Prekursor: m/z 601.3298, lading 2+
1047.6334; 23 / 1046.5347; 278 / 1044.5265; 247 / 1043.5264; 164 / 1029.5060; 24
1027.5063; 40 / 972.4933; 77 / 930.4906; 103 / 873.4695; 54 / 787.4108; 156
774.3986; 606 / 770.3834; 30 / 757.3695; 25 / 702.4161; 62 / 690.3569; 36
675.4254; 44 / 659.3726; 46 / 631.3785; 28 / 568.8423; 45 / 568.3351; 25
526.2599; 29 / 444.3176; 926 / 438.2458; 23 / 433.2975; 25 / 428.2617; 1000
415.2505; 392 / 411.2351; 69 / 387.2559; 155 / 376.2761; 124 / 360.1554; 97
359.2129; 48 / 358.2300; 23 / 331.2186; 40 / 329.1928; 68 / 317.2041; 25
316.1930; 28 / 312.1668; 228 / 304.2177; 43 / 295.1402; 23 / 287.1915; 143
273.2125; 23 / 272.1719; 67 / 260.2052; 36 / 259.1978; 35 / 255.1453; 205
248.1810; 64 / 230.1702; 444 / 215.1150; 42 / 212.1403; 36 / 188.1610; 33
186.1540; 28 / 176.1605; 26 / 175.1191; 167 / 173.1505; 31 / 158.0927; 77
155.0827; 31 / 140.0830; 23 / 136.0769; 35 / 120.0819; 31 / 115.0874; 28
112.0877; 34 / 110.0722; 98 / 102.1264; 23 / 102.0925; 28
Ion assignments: 428.26 y4 | 774.40 b5 | 230.17 tag ion | 415.25 b2 | 312.17 y3-NH3 | 255.15 y2-NH3 | 175.12 y1 | 787.41 y7 | 387.26 a2 | 287.19 b1 | 930.49 b7 | 360.16 PFD internal | 158.09 y1-NH3 | 411.24 y4-NH3 | 329.19 y3 | 272.17 y2 | 873.47 b6 | 659.37 b4 | 690.36 y6 | 259.20 a1 | 112.09 immonium R-NH3 | 120.08 immonium F | 155.08 GP internal | 770.38 y7-NH3 | 526.26 y5-NH3 | 631.38 a4 | 757.37 b5-NH3
Top candidate: (tmt)-GQPFDVGPR (99%)
Elemental formula: C51[13C]4H85N14[15N]O15 | Calculated monoisotopic mass: 1200.6454 Da | Intensity explained: 60% | Bonds covered: 8 of 8 | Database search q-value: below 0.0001 | Protein match: Mitogen-activated protein kinase 3 (Mapk3, P21708) | Location: 34-42 | Neutral mass: 1200.645 Da

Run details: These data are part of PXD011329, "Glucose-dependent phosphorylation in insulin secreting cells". Biological source: Rattus norvegicus. Recorded for this sample: strain: INS-1E; material: cell lysate; medium: Krebs-Ringer bicarbonate HEPES buffer; multiplexed conditions: high glucose 16.7 mM and low glucose 2.5 mM at 5, 30 and 60 min. Digest: trypsin. Instrument | LTQ Orbitrap Elite.